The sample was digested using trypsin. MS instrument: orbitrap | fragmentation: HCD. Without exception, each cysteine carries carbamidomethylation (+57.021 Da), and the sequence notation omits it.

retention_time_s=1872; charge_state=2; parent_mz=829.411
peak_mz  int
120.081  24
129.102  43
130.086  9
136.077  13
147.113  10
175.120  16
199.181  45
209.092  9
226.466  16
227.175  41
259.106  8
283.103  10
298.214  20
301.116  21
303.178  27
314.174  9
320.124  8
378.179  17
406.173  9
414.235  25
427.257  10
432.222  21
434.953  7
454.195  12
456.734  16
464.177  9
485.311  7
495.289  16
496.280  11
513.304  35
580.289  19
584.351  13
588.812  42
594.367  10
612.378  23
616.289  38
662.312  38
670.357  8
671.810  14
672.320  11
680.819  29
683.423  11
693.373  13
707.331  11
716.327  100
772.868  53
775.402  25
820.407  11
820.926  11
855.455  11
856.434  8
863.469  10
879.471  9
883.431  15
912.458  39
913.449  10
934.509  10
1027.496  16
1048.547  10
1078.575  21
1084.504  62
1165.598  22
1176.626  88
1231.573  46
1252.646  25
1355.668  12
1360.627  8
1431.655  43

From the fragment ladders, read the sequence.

The precursor has m/z 829.411 and charge 2+, which gives a neutral mass of 1656.807 Da.

Stepping through the y ions from the C-terminus, beginning from water plus a proton (19.018):
y1 175.120: +156.102 = R
y2 303.178: +128.058 = Q
y3 432.222: +129.044 = E
y5 662.312: +230.090 = a gap that could be E + T, or M + V
y6 775.402: +113.090 = L/I
y7 912.458: +137.056 = H
y8 1027.496: +115.038 = D
y9 1084.504: +57.008 = G
y10 1231.573: +147.069 = F
y11 1360.627: +129.054 = E
y12 1431.655: +71.028 = A
Between the last y ion and the whole peptide (MH+): 226.16 = tentatively L/I + L/I

We read the b series from the N-terminus, starting from a proton (1.007):
b2 227.175: +226.168 = tentatively L/I + L/I
b3 298.214: +71.039 = A
b4 427.257: +129.043 = E
b? 883.431: +456.174 = an unread stretch
b? 1355.668: +472.237 = an unread stretch
From the end of the b ladder to the whole peptide (MH+, less water): 284.14 = a gap that could be F + H

What the steps support is [226.168]AEFGDHL[230.090]EQR; they leave the rest open. Read L as L or I.

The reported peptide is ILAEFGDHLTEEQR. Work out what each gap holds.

Gap 226.168 -> IL (226.168)
Gap 230.090 -> TE (230.090)
The peptide's calculated mass is 1656.811 Da.

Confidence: very strong, 99%
Identified fragments:
175.120  y1
303.178  y2
432.222  y3
662.312  y5
775.402  y6
912.458  y7
456.734  y7++
1027.496  y8
1084.504  y9
1231.573  y10
616.289  y10++
1360.627  y11
680.819  y11++
1431.655  y12
716.327  y12++
772.868  y13++
227.175  b2
298.214  b3
427.257  b4
883.431  b8
1355.668  b12
671.810  y11-H2O++
707.331  y12-H2O++
199.181  a2
820.407  parent-H2O++
314.174  LAE internal
320.124  FGD internal
120.081  immonium F